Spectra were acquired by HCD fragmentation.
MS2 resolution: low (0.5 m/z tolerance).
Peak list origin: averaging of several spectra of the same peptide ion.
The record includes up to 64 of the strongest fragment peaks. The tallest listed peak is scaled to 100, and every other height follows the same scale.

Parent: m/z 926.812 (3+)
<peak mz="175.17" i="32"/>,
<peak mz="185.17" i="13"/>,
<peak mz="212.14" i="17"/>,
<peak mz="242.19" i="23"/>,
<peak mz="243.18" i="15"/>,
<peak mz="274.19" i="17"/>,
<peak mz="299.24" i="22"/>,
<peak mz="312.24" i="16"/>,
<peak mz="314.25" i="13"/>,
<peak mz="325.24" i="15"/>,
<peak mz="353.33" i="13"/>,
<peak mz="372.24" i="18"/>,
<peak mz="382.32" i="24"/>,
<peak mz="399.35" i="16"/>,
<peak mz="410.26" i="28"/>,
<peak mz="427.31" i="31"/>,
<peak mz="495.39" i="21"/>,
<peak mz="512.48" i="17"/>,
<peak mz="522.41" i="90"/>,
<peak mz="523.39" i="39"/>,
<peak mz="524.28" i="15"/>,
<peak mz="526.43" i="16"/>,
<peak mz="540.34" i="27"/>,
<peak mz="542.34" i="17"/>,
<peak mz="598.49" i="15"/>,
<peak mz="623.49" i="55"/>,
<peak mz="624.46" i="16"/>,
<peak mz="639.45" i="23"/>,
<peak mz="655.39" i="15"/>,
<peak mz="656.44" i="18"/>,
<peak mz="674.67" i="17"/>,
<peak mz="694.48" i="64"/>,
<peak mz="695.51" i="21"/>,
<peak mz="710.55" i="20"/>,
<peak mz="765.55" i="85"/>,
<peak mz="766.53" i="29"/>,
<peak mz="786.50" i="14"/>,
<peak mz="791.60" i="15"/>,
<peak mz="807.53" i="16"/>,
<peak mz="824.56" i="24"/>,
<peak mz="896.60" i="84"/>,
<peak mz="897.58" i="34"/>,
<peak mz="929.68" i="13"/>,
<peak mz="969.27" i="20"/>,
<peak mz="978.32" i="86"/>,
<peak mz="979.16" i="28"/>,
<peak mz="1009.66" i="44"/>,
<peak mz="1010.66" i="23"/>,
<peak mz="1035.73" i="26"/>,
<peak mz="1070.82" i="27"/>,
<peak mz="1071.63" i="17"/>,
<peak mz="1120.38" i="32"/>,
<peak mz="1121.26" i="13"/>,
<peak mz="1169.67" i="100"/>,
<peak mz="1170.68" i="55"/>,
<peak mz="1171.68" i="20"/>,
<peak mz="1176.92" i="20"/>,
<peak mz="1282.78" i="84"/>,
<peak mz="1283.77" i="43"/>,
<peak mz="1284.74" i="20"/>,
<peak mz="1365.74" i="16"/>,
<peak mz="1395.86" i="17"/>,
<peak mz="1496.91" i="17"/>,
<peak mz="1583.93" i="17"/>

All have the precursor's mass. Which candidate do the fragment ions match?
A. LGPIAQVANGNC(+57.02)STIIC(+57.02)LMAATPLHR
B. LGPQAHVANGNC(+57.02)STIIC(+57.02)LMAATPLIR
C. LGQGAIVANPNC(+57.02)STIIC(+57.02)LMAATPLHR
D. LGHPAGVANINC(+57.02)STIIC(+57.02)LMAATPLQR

Option C.

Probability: 99%
Explained peaks: 1169.67 y10, 522.41 y4, 978.32 y17^2, 765.55 y7, 1282.78 y11, 896.60 y8, 694.48 y6, 1170.68 y10+i, 623.49 y5, 1009.66 y9, 1283.77 y11+i, 523.39 y4+i, 897.58 y8+i, 1120.38 y20^2, 175.17 y1, 427.31 b5, 766.53 y7+i, 410.26 b5-17, 540.34 b6, 1070.82 y19^2, 1035.73 b11, 824.56 b9, 1010.66 y9+i, 639.45 b7, 299.24 b3, 695.51 y6+i, 1176.92 y21^2, 969.27 y17-18^2, 710.55 b8, 1496.91 y13 or b15, 1583.93 y14, 1395.86 y12, 624.46 y5+i, 312.24 y2, 807.53 b9-17, 1365.74 b14-18, 399.35 a5, 598.49 b12^2, 929.68 y16^2